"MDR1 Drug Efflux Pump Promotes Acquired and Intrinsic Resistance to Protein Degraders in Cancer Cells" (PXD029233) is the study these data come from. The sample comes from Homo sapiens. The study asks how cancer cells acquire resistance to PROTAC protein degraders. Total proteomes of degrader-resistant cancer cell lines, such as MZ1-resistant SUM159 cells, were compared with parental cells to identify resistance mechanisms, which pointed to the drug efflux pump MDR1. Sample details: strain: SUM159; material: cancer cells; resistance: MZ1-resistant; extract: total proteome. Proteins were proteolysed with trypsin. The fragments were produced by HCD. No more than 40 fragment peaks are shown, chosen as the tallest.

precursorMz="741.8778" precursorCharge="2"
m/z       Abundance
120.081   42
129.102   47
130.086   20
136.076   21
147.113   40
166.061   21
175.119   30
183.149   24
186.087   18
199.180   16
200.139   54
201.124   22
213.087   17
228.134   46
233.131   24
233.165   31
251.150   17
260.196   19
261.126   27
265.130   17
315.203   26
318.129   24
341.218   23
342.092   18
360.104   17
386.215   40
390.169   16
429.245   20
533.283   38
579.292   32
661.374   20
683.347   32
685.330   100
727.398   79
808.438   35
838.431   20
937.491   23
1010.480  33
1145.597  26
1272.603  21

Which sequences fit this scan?
- LPDGYEFKFPNR (confidence 90%)

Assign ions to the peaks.
Imm-F = 120.081, Imm-Y = 136.076, y1 = 175.119, a2 = 183.149, y3 = 386.215, y4 = 533.283, y9++ = 579.292, y5 = 661.374, y11++ = 685.330, y6 = 808.438, y7 = 937.491, y10 = 1272.603

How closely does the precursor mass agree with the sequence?
By calculation the m/z is 741.8724, which means an error of +7.2 ppm.